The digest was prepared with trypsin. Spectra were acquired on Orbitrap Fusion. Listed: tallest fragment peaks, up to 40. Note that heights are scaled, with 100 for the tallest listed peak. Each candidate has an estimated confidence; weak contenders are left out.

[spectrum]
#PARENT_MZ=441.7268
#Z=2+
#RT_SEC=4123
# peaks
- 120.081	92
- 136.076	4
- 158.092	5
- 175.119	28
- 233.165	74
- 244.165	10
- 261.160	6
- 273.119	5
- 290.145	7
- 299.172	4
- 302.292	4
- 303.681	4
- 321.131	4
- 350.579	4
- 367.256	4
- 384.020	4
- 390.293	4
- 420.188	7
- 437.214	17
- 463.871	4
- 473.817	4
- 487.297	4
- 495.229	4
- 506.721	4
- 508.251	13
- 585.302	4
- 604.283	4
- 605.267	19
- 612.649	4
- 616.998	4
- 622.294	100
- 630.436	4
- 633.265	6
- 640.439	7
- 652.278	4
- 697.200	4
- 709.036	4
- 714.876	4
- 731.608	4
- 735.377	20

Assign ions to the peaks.
- y1 +R, 175.119
- y2 +D, 290.145
- y3 +F, 437.214
- y4 +A, 508.251
- y5 +N, 622.294
- y6 +L, 735.377
- b2 +FL, 261.160
- y1-NH3, 158.092
- y2-NH3, 273.119
- y3-NH3, 420.188
- y5-H2O, 604.283
- y5-NH3, 605.267
- a2, 233.165
- int(LNA), 299.172
- imm F, 120.081

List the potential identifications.
FLNAFDR 99%